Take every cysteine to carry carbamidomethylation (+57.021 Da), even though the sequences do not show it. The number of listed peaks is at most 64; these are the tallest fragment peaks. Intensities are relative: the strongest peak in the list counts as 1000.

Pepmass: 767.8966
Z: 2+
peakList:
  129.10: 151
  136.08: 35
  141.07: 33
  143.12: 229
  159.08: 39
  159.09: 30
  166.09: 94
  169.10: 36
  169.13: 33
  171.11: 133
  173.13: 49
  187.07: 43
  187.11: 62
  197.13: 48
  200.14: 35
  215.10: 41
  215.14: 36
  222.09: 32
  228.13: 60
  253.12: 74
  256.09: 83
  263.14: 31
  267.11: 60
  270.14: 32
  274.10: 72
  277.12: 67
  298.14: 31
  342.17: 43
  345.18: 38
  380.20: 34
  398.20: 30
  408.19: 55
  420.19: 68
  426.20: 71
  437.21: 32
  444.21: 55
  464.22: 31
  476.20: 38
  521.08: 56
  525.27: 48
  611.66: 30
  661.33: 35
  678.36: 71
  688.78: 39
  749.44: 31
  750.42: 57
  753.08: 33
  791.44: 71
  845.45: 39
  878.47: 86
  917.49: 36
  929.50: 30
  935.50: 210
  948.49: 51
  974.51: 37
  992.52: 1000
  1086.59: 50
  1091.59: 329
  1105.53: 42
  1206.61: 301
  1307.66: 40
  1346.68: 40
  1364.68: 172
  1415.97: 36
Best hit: GIGTDVGGSIRTPASF
Match confidence: 99%
Mods: none
Elemental formula: C66H107N19O23
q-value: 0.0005
Protein match: Amidase domain-containing protein (faah-3, O45089)
Measured neutral mass: 1533.779 Da
Interpreted peaks:
y1+	166.09
y2+	253.12
y6+	678.36
y7+	791.44
y8+	878.47
y9+	935.50
y10+	992.52
y11+	1091.59
y12+	1206.61
y13+	1307.66
y14+	1364.68
b2+	171.11
b3+	228.13
b5+	444.21
y6-NH3+	661.33
y9-H2O+	917.49
y10-H2O+	974.51
y14-H2O+	1346.68
b5-H2O+	426.20
b6-H2O+	525.27
a2+	143.12
a3+	200.14
GT-H2O internal	141.07
GT internal	159.08
PA internal	169.10
DV-CO internal	187.11
DV internal	215.10
GTD-H2O internal	256.09
TPA internal	270.14
GTD internal	274.10

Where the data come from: Organism of origin: Caenorhabditis elegans. Proteolytic enzyme: chymotrypsin.